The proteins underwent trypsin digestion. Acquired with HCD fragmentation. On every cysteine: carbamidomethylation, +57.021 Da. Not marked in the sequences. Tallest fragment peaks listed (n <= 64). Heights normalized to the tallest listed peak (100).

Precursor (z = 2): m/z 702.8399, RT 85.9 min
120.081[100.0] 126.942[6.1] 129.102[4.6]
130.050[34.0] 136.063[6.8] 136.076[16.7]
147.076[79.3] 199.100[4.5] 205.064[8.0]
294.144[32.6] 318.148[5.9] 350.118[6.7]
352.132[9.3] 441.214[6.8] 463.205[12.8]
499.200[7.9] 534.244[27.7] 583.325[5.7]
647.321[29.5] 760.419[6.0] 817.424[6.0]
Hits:
1) LAMM[+15.9949]AIIGM[+15.9949]FFQ [low, 55%]
2) LAM[+15.9949]MAIIGM[+15.9949]FFQ [low, 40%]
Localization is not certain.
Fragment assignments (top candidate):
imm. F	120.081
y1	147.076
y1-NH3	130.050
y2	294.144
b6	647.321
b5	534.244
b4	463.205
internal GM[+15.9949]F	352.132
internal GM[+15.9949]	205.064
internal GM[+15.9949]FF	499.200
y3	441.214
internal AMM[+15.9949]	350.118
b7	760.419
b8	817.424
internal IGM[+15.9949]	318.148
b6-CH4SO	583.325